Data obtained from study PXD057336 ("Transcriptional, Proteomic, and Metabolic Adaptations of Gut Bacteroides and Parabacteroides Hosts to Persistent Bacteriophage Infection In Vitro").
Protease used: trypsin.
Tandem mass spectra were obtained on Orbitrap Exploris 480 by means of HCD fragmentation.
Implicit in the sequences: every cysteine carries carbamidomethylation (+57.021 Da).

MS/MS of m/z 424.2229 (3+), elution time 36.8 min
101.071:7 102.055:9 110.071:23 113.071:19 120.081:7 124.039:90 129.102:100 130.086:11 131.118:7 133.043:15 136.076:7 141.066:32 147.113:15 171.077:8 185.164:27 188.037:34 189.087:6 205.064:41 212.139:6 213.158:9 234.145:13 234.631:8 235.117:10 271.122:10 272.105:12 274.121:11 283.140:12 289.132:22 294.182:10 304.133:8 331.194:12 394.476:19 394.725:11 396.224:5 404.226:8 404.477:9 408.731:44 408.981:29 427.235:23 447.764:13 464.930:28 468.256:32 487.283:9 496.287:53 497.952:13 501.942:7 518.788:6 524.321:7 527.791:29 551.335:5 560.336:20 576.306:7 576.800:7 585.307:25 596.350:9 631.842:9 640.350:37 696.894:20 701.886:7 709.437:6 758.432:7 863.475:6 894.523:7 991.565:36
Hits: {"TDLREPQHFK": "strong"}
Modified residues: none
Elemental formula: C56H87N17O17
Error: +0.2 ppm
Matched intensity: 26%
Bond coverage: 4 of 9
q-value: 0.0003
From protein: ATP-dependent Clp protease adapter protein ClpS (clpS, A0A3E4KYE7)
Residues: 14-23
Annotation:
imm Q	101.071
imm E	102.055
imm H	110.071
imm F	120.081
y1-H2O	129.102
y1-NH3	130.086
y1	147.113
a2	189.087
b4-H2O^2	234.631
y2	294.182
b4-H2O	468.256
y8-H2O^2	518.788
y8^2	527.791
y9-H2O^2	576.306
y9-NH3^2	576.800
y9^2	585.307
Probable co-eluting peptide: GM[+15.9949]VLCKPGQIKPHSK/4 at m/z 424.73, with b2 205.064, y2 234.145, b3 304.133, y5 596.350, y6 709.437, y9 991.565